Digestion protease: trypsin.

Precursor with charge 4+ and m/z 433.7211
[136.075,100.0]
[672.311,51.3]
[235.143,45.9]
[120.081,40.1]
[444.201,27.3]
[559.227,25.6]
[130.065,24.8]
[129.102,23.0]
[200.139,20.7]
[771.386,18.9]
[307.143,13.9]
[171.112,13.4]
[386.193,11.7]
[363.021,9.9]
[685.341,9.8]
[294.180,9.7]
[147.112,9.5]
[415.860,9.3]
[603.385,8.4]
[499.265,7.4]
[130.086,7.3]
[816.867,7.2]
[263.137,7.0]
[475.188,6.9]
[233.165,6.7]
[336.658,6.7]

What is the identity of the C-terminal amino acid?
Lysine, K.

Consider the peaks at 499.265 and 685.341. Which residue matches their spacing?
They sit 186.076 apart, and that matches tryptophan (W) (residue mass 186.079).

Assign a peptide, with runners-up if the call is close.
1. NIRDWLYVLDHC(cam)K, 0.99

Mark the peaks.
129.102 is y1-18; 130.086 is y1-17; 136.075 is Y immonium; 147.112 is y1; 200.139 is a2; 235.143 is int. YV-28; 263.137 is int. YV; 307.143 is y2; 336.658 is y5^2; 386.193 is y6^2; 444.201 is y3; 499.265 is b4; 559.227 is y4; 672.311 is y5; 685.341 is b5; 771.386 is y6